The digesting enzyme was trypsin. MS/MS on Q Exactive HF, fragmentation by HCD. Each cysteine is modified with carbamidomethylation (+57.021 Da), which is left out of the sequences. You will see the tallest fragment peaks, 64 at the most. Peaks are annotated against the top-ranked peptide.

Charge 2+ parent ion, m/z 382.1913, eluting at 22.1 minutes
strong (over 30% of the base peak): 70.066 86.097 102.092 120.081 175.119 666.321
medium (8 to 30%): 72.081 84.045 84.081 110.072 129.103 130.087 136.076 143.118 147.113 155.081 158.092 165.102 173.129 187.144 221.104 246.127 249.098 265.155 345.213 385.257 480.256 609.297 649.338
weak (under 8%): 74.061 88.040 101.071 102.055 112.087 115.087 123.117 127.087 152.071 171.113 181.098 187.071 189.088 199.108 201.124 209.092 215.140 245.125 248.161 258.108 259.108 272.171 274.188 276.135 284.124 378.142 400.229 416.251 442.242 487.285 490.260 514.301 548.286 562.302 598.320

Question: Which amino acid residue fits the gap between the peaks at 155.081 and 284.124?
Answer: The residue matching the gap of 129.043 is glutamate (E), residue mass 129.043.

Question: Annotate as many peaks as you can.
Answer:
* 175.119 = y1
* 480.256 = y4
* 609.297 = y5
* 666.321 = y6
* 155.081 = b2
* 284.124 = b3
* 158.092 = y1-NH3
* 245.125 = y2-NH3
* 127.087 = a2
* 258.108 = int. GEA
* 70.066 = immonium P
* 84.045 = immonium E-H2O
* 102.055 = immonium E
* 112.087 = immonium R-NH3
* 120.081 = immonium F

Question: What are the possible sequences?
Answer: PGEAFSR
ID confidence: 0.90

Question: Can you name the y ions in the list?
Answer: y1, y4, y5 and y6.